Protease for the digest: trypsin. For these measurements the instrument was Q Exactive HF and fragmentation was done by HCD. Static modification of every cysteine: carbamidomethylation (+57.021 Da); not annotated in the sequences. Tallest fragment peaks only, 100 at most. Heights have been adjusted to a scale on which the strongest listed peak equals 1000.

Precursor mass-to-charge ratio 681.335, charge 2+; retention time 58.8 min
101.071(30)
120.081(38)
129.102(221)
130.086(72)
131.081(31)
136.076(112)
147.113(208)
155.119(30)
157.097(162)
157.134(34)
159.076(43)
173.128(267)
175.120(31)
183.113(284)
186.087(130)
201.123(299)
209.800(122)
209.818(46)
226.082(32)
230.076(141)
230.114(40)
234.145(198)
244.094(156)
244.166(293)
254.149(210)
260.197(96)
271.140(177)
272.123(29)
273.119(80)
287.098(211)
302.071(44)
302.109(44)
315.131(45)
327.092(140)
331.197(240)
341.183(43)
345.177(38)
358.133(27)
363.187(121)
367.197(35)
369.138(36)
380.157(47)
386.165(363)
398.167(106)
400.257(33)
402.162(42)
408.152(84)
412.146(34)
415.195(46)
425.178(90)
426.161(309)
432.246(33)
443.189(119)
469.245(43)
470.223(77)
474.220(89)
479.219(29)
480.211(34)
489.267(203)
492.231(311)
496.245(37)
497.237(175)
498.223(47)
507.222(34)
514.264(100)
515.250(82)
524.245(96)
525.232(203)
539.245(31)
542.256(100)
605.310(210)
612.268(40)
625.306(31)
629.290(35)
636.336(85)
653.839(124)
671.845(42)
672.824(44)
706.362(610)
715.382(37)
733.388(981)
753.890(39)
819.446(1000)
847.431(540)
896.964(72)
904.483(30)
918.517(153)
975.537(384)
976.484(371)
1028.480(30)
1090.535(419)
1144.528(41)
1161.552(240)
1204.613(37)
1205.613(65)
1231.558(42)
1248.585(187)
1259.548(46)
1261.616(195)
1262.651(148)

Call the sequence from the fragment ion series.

The neutral mass calculated from the precursor m/z 681.335 and charge 2+ is 1360.655 Da.

y series read C-terminus first; origin at water plus a proton (19.018):
y1 147.113: +128.095 = K
y2 244.166: +97.053 = P
y3 331.197: +87.031 = S
y4 432.246: +101.049 = T
y5 489.267: +57.021 = G
y6 636.336: +147.069 = F
y7 733.388: +97.052 = P
y8 847.431: +114.043 = N
y ion 1161.552: +314.121 = a gap consistent with Q + W
y ion 1248.585: +87.033 = S
Last y ion to MH+: 113.08 = L/I

b ladder (N-terminus first), start = proton (1.007):
b2 201.123: +200.116 = a gap consistent with L/I + S, or T + V
b ion 515.250: +314.127 = a gap consistent with Q + W
b ion 629.290: +114.040 = N

What the steps support is LS[314.127]NPFGTSPK; they leave the rest open. I and L are not distinguished.

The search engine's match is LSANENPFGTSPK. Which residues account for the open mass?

ANE accounts for the 314.127 gap (calc. 314.123).
Total: 1360.662 Da calculated, 1360.655 Da from the precursor.

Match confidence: high
Assignments: {"immonium F": 120.08, "y1-18": 129.10, "y1-17": 130.09, "y1": 147.11, "a2": 173.13, "b2-18": 183.11, "b2": 201.12, "y2": 244.17, "b3-18": 254.15, "internal SAN": 273.12, "internal ANE": 315.13, "y3": 331.20, "internal NEN": 358.13, "y7^2": 367.20, "internal SANE": 402.16, "y4": 432.25, "y5": 489.27, "b5-18": 497.24, "b5-17": 498.22, "b5": 515.25, "b6-17": 612.27, "b6": 629.29, "y6": 636.34, "prec-17^2": 672.82, "y7-18": 715.38, "y7": 733.39, "y8": 847.43, "y11-17": 1144.53, "y11": 1161.55, "y12-17": 1231.56, "y12": 1248.59}